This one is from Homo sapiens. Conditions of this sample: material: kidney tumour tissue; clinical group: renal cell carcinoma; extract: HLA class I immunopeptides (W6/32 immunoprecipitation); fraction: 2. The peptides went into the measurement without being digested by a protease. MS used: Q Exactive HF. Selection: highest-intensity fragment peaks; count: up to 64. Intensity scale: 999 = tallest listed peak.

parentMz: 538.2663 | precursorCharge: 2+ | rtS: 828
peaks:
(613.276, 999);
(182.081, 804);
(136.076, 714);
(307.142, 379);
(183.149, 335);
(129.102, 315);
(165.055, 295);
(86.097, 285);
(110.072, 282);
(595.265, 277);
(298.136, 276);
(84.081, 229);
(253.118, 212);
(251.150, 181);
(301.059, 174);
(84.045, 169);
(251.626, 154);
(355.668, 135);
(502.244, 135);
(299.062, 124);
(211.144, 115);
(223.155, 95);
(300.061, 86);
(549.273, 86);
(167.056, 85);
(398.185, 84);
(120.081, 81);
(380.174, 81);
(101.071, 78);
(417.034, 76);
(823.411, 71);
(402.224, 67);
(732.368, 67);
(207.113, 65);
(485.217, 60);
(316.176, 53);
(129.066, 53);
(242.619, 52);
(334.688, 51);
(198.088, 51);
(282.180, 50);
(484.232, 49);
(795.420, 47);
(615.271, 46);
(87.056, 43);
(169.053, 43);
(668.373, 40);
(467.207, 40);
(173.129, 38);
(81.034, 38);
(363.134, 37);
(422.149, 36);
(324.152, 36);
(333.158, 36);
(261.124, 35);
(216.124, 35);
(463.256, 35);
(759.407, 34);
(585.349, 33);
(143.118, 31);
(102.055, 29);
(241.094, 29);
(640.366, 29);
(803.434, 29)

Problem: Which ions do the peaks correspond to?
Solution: {"182.08": "y1+ +Y", "253.12": "y2+ +A", "463.26": "y4+ +PL", "251.15": "b2+ +HL", "398.19": "b3+ +M[Oxidation]", "485.22": "b4+ +S", "613.28": "b5+ +Q", "307.14": "b5++", "355.67": "b6++ +P", "823.41": "b7+ +L", "380.17": "b3-H2O+", "467.21": "b4-H2O+", "595.27": "b5-H2O+", "298.14": "b5-H2O++", "223.16": "a2+", "795.42": "a7+", "183.15": "internal PL-CO", "211.14": "internal PL", "282.18": "internal PLA", "363.13": "internal M[Oxidation]SQ", "84.05": "immonium Q-NH3", "86.10": "immonium L/I", "101.07": "immonium Q", "110.07": "immonium H", "136.08": "immonium Y"}

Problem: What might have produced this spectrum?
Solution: HLM[Oxidation]SQPLAY
Confidence: very strong, 99%

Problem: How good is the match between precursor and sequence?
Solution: Taking 538.2657 as the calculated m/z, the error equals +1.1 ppm.

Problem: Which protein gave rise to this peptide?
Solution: Betaine--homocysteine S-methyltransferase 1 (BHMT, Q93088), residues 243 to 251.

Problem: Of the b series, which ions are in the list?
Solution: b2, b3, b4, b5, b6 and b7.